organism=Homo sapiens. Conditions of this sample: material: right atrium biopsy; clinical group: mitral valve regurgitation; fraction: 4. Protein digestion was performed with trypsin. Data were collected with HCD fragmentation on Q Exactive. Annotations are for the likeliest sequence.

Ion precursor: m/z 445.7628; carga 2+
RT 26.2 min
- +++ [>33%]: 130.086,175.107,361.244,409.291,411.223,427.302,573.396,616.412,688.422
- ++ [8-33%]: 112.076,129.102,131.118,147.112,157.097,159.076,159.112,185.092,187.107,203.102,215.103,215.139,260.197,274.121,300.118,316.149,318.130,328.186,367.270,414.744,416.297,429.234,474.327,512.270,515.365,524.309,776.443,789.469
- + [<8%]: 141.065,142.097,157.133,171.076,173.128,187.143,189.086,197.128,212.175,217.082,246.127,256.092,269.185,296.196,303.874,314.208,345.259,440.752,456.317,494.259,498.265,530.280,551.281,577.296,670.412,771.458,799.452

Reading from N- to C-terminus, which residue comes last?
Lysine [K].

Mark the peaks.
{"129.102": "y1-H2O", "130.086": "y1-NH3", "147.112": "y1", "175.107": "a2", "185.092": "b2-H2O", "187.107": "DV-CO internal", "187.143": "LT-CO internal", "189.086": "TD-CO internal", "197.128": "LT-H2O internal", "203.102": "b2", "215.103": "DV internal", "215.139": "LT internal", "217.082": "TD internal", "260.197": "y2", "296.196": "VLT-H2O internal", "300.118": "b3-H2O", "314.208": "VLT internal", "316.149": "TDV internal", "318.130": "b3", "328.186": "DVL internal", "361.244": "y3", "429.234": "TDVL internal", "456.317": "y4-H2O", "474.327": "y4", "512.270": "b5-H2O", "530.280": "b5", "573.396": "y5", "670.412": "y6-H2O", "688.422": "y6", "771.458": "y7-H2O", "789.469": "y7"}

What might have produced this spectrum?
{"TTDVLTIK": "99%"}

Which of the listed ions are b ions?
b2, b3 and b5.